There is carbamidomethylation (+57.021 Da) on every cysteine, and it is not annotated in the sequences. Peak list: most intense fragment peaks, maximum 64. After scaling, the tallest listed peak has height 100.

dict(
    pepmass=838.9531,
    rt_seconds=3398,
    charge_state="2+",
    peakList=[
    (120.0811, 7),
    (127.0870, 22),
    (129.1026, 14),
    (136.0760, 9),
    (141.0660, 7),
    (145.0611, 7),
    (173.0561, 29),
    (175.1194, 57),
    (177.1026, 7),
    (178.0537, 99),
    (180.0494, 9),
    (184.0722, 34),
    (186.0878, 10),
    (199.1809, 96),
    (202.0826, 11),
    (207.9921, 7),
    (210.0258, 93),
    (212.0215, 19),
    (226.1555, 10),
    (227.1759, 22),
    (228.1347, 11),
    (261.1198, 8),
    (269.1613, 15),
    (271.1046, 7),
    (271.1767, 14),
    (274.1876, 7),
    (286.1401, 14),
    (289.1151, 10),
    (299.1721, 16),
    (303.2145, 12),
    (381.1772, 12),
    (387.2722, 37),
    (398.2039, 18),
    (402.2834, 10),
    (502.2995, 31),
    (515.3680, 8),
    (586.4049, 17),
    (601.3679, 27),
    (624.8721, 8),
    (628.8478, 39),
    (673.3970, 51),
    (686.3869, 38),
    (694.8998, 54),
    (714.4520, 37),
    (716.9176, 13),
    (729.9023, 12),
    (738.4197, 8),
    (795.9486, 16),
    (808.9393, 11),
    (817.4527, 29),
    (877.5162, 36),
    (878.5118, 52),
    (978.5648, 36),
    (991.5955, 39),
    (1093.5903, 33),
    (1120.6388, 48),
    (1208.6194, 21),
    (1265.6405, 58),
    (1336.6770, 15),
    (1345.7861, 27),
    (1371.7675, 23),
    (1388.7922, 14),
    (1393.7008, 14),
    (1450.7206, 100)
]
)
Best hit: LIGGAGDDTYLVDLVR (confidence 99%)
Molecular formula: C74H121N19O25
Theoretical neutral mass: 1675.8781 Da
Precursor mass error: +8.1 ppm
Backbone bonds with an ion: 14 of 15
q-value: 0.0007
Protein match: Haemolysin-type calcium binding-related domain-containing protein (NITINOP_3209, A0A0S4KVM6)
Species: Candidatus Nitrospira
Stretches of unproven order: none
Labelled peaks: {"immonium Y": 136.0760, "y1": 175.1194, "GGA internal": 186.0878, "a2": 199.1809, "b2": 227.1759, "IGG internal": 228.1347, "y2": 274.1876, "IGGA internal": 299.1721, "y3": 387.2722, "y4": 502.2995, "y5": 601.3679, "y6": 714.4520, "y7": 877.5162, "y8": 978.5648, "y9": 1093.5903, "y10": 1208.6194, "y11": 1265.6405, "y12": 1336.6770, "y13": 1393.7008, "y14": 1450.7206}

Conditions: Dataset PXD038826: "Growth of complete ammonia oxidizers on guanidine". Species sampled: Candidatus Nitrospira inopinata. Proteolytic enzyme: trypsin. Mass spectrometer: Q Exactive HF. Fragmentation method: HCD.